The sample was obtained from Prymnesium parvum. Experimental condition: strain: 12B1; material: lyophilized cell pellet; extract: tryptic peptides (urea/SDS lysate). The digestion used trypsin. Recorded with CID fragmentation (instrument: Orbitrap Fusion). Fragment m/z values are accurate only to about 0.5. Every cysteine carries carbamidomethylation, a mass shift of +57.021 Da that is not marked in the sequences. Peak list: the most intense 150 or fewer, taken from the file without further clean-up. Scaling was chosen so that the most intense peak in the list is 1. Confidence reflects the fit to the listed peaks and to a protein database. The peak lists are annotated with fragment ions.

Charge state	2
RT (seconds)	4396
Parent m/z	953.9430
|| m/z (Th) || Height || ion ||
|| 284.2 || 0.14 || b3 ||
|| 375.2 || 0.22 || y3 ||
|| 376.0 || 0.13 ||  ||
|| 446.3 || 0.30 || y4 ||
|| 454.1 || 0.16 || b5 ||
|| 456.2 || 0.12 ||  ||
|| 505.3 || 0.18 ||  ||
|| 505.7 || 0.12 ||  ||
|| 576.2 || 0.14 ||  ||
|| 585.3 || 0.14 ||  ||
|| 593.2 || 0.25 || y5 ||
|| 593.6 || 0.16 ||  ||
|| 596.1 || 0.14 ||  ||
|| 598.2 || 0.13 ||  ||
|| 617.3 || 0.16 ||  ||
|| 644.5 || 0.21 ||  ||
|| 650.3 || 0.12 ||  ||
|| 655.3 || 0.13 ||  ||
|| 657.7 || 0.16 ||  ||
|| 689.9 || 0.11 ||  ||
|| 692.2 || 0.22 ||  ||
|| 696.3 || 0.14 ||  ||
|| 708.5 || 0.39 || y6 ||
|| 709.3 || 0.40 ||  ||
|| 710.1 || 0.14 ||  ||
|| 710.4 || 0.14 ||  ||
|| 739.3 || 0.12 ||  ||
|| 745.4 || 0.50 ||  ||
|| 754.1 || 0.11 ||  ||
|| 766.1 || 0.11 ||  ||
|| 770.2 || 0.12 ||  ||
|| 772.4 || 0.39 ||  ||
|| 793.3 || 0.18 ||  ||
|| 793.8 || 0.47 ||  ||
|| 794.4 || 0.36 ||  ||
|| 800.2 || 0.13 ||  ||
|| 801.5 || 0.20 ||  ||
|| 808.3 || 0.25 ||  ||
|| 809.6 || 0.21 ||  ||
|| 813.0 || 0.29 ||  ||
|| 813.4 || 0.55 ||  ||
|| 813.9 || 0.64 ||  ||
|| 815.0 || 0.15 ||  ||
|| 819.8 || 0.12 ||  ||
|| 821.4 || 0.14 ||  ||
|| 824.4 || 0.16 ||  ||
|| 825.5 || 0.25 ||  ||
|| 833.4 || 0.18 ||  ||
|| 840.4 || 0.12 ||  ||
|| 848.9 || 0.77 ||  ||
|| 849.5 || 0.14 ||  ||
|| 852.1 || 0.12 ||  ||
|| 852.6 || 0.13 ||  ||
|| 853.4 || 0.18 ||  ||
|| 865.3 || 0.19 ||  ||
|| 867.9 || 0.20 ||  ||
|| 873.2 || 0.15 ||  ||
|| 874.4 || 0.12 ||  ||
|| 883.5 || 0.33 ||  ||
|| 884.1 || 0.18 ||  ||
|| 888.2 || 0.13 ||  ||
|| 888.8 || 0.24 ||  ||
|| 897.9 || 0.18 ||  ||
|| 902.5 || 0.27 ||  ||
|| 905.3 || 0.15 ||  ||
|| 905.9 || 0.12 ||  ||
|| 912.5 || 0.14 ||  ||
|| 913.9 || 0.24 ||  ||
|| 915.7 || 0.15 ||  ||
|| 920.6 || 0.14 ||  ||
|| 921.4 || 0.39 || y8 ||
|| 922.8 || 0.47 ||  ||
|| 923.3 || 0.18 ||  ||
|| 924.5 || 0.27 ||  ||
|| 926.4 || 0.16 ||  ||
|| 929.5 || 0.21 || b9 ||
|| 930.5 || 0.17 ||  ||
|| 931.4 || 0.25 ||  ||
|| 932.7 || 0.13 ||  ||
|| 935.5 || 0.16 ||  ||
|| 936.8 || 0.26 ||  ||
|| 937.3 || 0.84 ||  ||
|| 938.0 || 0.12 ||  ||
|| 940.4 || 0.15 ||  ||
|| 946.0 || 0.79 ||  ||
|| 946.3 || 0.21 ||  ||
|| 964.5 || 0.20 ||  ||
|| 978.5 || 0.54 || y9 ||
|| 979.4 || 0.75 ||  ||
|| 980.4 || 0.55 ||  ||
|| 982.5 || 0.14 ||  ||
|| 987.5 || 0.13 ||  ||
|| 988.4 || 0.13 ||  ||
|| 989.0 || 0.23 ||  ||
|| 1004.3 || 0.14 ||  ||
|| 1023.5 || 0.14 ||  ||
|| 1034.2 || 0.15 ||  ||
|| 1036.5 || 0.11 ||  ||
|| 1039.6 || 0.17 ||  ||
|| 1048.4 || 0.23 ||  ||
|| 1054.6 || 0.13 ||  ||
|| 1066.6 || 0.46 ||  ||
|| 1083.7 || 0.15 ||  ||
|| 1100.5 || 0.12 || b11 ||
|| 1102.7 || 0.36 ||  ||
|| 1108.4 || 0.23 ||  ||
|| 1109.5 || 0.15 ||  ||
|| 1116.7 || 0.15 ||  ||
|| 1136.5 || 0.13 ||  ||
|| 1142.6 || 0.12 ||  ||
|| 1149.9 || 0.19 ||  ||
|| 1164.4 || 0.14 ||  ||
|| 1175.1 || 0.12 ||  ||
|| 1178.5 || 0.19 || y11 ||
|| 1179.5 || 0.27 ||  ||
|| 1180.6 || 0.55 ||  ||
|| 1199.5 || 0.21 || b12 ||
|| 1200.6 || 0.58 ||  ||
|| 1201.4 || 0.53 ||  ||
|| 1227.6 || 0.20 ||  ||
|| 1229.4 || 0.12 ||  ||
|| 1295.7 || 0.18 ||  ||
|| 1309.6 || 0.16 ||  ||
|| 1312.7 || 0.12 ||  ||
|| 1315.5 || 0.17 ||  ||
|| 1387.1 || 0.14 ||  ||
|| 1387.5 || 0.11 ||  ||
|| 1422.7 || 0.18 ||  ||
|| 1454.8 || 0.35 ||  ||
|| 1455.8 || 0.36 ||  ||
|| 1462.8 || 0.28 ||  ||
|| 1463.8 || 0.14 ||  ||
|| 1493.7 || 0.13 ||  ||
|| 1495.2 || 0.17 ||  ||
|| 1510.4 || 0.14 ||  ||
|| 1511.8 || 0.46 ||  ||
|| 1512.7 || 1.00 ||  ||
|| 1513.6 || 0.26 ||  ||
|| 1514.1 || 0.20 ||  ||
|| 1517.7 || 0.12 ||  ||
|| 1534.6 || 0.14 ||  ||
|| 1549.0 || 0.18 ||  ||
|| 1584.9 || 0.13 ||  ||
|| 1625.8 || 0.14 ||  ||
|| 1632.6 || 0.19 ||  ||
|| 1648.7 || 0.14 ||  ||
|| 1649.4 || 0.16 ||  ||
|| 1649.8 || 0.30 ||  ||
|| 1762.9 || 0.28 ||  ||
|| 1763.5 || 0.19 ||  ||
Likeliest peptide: IVAIGCDAEGNVDM(+15.99)ADLK - strong
Theoretical neutral mass: 1905.8812 Da; Backbone bonds with an ion: 10 of 17; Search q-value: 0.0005; Protein: Glycine cleavage system P protein (AB1Y20_017002, A0AB34I7M3); Position in protein: 630-647; Taxon: Prymnesium parvum; Neutral mass: 1905.871 Da